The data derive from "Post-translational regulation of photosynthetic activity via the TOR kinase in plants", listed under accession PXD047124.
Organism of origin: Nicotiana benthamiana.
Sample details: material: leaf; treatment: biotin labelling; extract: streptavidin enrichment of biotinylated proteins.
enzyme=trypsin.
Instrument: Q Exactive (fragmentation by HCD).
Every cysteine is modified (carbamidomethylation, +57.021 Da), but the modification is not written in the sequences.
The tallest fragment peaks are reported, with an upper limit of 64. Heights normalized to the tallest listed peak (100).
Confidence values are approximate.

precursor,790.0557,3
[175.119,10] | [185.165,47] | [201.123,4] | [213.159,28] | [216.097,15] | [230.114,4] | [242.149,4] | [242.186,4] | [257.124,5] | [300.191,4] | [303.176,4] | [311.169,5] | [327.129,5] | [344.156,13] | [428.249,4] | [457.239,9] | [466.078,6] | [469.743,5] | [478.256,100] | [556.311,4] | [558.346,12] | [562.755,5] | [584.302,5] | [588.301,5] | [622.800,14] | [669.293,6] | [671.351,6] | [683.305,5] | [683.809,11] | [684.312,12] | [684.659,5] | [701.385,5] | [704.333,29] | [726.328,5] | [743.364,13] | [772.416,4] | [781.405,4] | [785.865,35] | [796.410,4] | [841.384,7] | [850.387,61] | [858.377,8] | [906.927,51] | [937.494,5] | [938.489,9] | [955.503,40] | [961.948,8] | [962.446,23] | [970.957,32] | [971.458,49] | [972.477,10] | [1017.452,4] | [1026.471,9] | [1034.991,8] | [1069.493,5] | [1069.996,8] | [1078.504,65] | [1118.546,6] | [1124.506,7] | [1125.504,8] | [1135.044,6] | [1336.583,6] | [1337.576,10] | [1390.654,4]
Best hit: VLSQQIEYYSSDPNADRINR
How sure: 99%
Theoretical neutral mass: 2367.1455 Da
Share of listed intensity explained: 80%
Cleavages seen: 12 of 19
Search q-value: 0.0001
Neutral mass: 2367.145 Da
Annotation:
* 175.119 = y1
* 185.165 = a2
* 201.123 = int LS
* 213.159 = b2
* 216.097 = int SQ
* 242.149 = int QI
* 257.124 = int QQ
* 300.191 = b3
* 327.129 = int DPN
* 344.156 = int SQQ
* 428.249 = b4
* 457.239 = int LSQQ
* 469.743 = y8-NH3 2+
* 478.256 = y8 2+
* 556.311 = b5
* 558.346 = y4
* 622.800 = y11 2+
* 704.333 = y12 2+
* 781.405 = b7-NH3
* 785.865 = y13 2+
* 841.384 = y14-H2O 2+
* 850.387 = y14 2+
* 906.927 = y15 2+
* 937.494 = y8-H2O
* 955.503 = y8
* 961.948 = y16-H2O 2+
* 962.446 = y16-NH3 2+
* 970.957 = y16 2+
* 971.458 = y16 2+ isotope
* 1026.471 = y17-NH3 2+
* 1034.991 = y17 2+
* 1069.493 = y18-H2O 2+
* 1069.996 = y18-NH3 2+
* 1078.504 = y18 2+
* 1135.044 = y19 2+